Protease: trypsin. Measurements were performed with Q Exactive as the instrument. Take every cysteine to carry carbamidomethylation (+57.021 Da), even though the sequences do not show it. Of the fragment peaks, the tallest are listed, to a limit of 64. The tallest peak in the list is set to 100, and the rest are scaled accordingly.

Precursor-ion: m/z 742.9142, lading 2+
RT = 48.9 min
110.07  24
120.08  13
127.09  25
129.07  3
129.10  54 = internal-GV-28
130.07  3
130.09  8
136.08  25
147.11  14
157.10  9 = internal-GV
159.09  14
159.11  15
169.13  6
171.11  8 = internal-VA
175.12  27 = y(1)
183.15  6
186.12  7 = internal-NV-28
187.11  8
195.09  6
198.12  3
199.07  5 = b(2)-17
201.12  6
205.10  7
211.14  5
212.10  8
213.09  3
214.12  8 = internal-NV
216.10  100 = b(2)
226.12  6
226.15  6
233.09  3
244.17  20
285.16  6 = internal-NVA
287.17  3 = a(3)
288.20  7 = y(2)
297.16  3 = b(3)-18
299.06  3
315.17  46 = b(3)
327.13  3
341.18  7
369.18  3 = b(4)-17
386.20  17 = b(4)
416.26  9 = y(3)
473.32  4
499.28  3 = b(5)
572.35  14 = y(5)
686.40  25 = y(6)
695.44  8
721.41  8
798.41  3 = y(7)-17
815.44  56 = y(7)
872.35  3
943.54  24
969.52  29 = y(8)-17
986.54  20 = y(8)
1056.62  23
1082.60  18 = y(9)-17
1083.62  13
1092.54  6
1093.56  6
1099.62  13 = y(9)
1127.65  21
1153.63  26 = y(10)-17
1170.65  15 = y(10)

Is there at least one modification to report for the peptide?
Yes, record carbamylation on K6.

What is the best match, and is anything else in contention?
TNVALK(+43.01)ENGVQLR (confidence 90%)

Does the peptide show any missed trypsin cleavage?
It has none.

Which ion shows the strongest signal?
Peak m/z 216.10 -> b(2): the first 2 residues (TN), charge 1+.

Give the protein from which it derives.
Septin-7 (DPMN_193082, A0A9D3Y618), residues 158 to 170.